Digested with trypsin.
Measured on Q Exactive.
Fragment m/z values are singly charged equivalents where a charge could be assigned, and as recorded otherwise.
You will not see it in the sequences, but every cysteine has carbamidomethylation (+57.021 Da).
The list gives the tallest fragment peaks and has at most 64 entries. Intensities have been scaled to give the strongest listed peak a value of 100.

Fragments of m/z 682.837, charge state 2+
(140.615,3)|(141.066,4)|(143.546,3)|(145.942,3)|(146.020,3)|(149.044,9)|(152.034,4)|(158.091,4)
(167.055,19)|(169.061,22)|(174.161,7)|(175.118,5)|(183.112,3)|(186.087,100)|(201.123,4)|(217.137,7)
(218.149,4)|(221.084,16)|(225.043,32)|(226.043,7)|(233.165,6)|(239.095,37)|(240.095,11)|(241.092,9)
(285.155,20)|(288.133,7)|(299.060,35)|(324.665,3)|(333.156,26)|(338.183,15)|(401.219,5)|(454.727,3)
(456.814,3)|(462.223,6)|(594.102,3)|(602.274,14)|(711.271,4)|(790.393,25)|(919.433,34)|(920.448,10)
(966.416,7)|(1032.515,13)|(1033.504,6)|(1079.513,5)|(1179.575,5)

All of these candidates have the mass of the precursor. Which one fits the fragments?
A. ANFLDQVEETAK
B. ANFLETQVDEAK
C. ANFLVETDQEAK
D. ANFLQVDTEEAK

Candidate B: ANFLETQVDEAK.

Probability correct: 99%
Assignments: 158.091 -> a2, 169.061 -> b2-NH3, 186.087 -> b2, 201.123 -> y2-NH3, 218.149 -> y2, 333.156 -> b3, 462.223 -> y4, 790.393 -> y7, 919.433 -> y8, 1032.515 -> y9, 1179.575 -> y10